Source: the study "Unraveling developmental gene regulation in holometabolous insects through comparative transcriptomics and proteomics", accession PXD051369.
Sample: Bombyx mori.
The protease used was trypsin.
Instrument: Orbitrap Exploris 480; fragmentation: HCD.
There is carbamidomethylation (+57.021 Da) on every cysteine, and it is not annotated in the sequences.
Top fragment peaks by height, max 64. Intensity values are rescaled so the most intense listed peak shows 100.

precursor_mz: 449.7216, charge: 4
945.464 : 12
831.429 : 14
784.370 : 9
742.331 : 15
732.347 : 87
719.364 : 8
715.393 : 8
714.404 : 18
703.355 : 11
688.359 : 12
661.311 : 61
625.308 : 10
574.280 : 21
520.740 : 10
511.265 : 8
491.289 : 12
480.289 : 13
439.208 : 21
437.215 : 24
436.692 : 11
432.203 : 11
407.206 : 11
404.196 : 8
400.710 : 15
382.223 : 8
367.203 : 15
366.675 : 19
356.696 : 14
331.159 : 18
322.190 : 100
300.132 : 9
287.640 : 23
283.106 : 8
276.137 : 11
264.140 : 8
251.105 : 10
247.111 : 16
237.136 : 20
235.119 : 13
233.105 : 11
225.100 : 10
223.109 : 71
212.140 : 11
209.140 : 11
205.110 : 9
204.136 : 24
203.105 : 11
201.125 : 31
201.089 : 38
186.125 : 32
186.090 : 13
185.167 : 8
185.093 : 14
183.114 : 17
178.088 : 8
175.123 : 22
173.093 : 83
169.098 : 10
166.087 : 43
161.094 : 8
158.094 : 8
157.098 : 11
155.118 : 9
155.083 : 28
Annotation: 175.123 y1, 322.190 y2, 437.215 y3, 574.280 y4, 287.640 y4++, 661.311 y5, 331.159 y5++, 732.347 y6, 366.675 y6++, 831.429 y7, 945.464 y8, 247.111 b2, 158.094 y1-NH3, 407.206 y7-H2O++, 183.114 b2-CH4SO, 300.132 GQN internal, 404.196 M(+15.99)KQ internal
What it could be:
1. VM(+15.99)KQYGQNVASHDFR - very strong, 99%
Chemical formula: C77H118N24O24S
Cleavages seen: 9 of 14
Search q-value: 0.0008
From protein: Egg-specific protein (693022, Q17219)
Location: 450-464
Precursor neutral mass: 1794.857 Da